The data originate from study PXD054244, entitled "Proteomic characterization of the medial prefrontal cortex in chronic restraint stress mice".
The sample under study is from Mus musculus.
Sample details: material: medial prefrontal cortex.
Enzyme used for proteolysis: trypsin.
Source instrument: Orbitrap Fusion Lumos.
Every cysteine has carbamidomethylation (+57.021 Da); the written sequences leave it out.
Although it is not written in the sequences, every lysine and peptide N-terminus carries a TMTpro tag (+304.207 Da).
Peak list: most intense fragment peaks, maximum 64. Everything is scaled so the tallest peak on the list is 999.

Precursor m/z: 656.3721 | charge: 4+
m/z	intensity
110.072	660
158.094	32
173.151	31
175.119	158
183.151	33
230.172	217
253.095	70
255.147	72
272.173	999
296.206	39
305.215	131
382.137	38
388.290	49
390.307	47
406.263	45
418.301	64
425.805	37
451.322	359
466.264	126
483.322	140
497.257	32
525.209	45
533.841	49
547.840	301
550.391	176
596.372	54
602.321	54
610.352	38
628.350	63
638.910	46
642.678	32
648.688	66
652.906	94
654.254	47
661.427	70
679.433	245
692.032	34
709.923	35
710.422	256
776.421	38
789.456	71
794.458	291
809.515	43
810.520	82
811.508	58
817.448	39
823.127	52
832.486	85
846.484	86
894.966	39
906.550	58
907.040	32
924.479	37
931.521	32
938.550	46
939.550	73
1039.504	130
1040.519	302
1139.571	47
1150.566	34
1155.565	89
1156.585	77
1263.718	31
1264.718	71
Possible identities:
1. IKDEPIDTGNHDEVK 0.99
Elemental formula: C96[13C]21H191N23[15N]6O37; Calculated monoisotopic mass: 2621.4482 Da; Explained intensity: 49%; Backbone bonds with an ion: 13 of 14; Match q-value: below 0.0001; Protein match: Nesprin-1 (Syne1, Q6ZWR6); Protein positions: 1150-1164; Protein's organism: Mus musculus; Precursor neutral mass: 2621.459 Da; Order not fixed by the main ion series: T8-G9
Assigned peaks: {"immonium H": 110.072, "int HD": 253.095, "intact tag": 305.215, "int HDE": 382.137, "a1": 390.307, "b1": 418.301, "b2²⁺": 425.805, "y1": 451.322, "y5²⁺": 466.264, "b3²⁺": 483.322, "b4²⁺": 547.840, "y2": 550.391, "b5²⁺": 596.372, "y8²⁺": 602.321, "b12³⁺": 648.688, "b6²⁺": 652.906, "y3-H2O": 661.427, "y3": 679.433, "b7²⁺": 710.422, "b9²⁺": 789.456, "y4": 794.458, "b10²⁺": 846.484, "y5": 931.521}